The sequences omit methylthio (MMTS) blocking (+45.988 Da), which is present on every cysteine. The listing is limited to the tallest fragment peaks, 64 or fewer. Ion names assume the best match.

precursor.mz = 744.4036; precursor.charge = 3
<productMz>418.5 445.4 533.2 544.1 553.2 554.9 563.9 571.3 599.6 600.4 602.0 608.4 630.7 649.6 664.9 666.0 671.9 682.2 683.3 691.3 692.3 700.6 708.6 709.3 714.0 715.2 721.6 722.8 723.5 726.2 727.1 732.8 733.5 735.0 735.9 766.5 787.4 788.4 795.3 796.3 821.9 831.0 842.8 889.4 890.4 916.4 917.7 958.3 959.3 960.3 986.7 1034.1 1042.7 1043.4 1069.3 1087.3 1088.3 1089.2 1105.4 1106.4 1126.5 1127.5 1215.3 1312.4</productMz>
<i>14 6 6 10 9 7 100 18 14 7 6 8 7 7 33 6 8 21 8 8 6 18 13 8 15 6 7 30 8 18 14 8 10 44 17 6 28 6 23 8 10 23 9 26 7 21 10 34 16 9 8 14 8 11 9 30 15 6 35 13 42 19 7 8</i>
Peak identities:
563.9,y10++
1126.5,y10
1105.4,b11
722.8,b14++
787.4,y7
889.4,b9
831.0,b16++
682.2,y6-H2O
916.4,y8
1127.5,y10 M+1
571.3,y5
700.6,y6
714.0,b14-H2O++
1034.1,b20-H2O++
1106.4,b11 M+1
1043.4,b20++
733.5,b7
821.9,b16-H2O++
553.2,b11++ or y5-H2O
671.9,y12++
986.7,b19++
554.9,y10-H2O++
890.4,b9 M+1
721.6,y13++
445.4,b9++
766.5,b15++
788.4,y7 M+1
Sequence: VTAHNPIGVSEPLESEPITIK
Confidence: almost certain
Monoisotopic mass: 2230.1845 Da | Cleavages seen: 10 of 20 | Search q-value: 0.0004 | Source protein: non-specific serine/threonine protein kinase (BEMITA_LOCUS3582, A0A9P0G4C6) | Protein's organism: Bemisia tabaci | Order not shown by the fragments: V1-I7, S10-E11, P12-L13, P17-T19

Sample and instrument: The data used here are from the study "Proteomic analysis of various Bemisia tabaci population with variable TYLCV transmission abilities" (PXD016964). The biological material was derived from Bemisia tabaci. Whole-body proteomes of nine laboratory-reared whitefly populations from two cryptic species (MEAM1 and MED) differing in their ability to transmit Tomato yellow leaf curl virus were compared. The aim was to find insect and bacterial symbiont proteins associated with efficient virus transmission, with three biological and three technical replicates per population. Proteins were subjected to digestion with trypsin. The data come from LTQ Orbitrap Velos. Fragments were measured at unit resolution, so match them within 0.5 m/z.